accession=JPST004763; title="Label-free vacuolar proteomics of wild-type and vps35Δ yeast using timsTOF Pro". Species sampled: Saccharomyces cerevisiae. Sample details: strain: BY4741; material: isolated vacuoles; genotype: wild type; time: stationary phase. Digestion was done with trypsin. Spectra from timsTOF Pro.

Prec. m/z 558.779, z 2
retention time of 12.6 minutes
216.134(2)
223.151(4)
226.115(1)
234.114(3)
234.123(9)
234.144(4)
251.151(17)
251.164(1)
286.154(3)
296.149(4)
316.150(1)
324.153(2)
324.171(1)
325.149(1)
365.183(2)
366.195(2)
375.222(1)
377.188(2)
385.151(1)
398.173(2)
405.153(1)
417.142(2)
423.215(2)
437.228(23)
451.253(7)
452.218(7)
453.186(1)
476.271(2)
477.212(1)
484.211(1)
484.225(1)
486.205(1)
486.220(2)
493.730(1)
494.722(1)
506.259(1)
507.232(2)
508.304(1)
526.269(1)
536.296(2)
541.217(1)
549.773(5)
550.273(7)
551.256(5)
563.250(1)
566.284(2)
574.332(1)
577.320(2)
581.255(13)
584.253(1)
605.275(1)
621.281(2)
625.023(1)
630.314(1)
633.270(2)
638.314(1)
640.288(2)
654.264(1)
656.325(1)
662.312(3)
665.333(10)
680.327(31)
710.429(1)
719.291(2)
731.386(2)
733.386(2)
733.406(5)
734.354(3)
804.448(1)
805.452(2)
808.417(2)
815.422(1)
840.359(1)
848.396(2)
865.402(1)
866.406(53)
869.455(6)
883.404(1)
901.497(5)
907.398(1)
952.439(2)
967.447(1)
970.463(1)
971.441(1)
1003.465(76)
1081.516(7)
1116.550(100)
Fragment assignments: y2 +SK at 234.144, y3 +M at 365.183, y4 +S at 452.218, y5 +E at 581.255, y6 +V at 680.327, y7 +W at 866.406, y8 +H at 1003.465, b2 +LH at 251.151, b3 +W at 437.228, b4 +V at 536.296, b5 +E at 665.333, b7 +SM at 883.404, b8 +S at 970.463, y2-H2O at 216.134, y5-H2O at 563.250, y6-H2O at 662.312, y7-H2O at 848.396, y8-NH3++ at 493.730, b5-H2O++ at 324.171, b6-H2O at 734.354, b7-H2O at 865.402, b8-H2O at 952.439, a2 at 223.151, a4 at 508.304, p-H2O++ at 549.773, p-NH3++ at 550.273, p at 1116.550, int WV at 286.154, int VES at 316.150, int HWV at 423.215
What it could be:
#1 LHWVESMSK [99%]
Calculated mass: 1115.5434 Da; Bonds covered: 8 of 8; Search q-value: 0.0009; Source protein: V-type proton ATPase subunit a, vacuolar isoform (VPH1, P32563); Position in protein: 800-808; Taxon: Saccharomyces cerevisiae; Order not fixed by the main ion series: none